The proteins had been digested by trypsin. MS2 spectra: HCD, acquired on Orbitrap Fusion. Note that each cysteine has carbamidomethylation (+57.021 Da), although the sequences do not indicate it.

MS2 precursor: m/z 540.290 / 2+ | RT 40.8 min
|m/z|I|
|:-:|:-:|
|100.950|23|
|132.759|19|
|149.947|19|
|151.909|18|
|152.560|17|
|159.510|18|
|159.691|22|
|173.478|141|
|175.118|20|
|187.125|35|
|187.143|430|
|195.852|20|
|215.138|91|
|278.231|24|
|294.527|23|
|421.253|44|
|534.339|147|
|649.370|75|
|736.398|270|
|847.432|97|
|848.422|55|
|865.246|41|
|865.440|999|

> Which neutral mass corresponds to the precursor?
Take the m/z, subtract 1.00728, multiply what remains by 2, and you get 1078.565 Da.

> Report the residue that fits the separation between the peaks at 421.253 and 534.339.
For a gap of 113.086, the match is leucine or isoleucine (L/I), with residue mass 113.084.

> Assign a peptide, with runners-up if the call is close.
TIESDIFVR 99%

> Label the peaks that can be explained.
{"175.118": "y_1", "187.143": "a_2", "215.138": "b_2", "421.253": "y_3", "534.339": "y_4", "649.370": "y_5", "736.398": "y_6", "847.432": "y_7-18", "865.440": "y_7"}